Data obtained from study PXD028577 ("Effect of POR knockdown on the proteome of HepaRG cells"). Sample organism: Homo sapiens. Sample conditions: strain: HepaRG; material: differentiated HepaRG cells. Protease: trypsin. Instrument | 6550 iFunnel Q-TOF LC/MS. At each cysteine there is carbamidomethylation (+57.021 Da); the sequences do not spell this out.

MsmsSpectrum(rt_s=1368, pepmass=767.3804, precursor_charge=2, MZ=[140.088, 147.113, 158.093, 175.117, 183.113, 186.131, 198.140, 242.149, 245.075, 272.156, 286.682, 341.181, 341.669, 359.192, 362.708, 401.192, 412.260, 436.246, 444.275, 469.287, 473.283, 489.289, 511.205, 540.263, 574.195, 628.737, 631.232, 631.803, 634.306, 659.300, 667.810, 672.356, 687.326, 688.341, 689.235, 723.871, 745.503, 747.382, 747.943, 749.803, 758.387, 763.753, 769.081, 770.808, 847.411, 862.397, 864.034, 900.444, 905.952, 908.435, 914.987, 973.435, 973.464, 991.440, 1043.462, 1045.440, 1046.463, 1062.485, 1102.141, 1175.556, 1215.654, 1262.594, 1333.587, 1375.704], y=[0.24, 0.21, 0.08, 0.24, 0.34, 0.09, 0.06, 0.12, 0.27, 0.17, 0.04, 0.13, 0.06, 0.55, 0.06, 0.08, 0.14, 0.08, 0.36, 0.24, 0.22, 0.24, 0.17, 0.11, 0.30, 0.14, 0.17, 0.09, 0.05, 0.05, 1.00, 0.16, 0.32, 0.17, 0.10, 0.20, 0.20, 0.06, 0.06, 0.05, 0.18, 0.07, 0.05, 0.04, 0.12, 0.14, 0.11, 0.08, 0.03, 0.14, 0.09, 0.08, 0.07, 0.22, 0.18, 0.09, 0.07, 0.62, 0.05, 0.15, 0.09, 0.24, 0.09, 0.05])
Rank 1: SAISIAEDEEWKR
Posterior probability: 0.65
Runners-up: SAISLAEDEEWKR (prob. 0.30)
Precursor neutral mass: 1532.746 Da
Assigned peaks (best match): 158.093 is y1-17, 175.117 is y1, 272.156 is b3, 341.181 is b4-18, 359.192 is b4, 489.289 is y3, 631.803 is y10(2+), 672.356 is b7, 688.341 is y11(2+), 723.871 is y12(2+), 747.382 is y5, 758.387 is precursor-18(2+), 862.397 is y6, 973.435 is y7-18, 991.440 is y7, 1045.440 is y8-17, 1062.485 is y8, 1175.556 is y9, 1262.594 is y10, 1375.704 is y11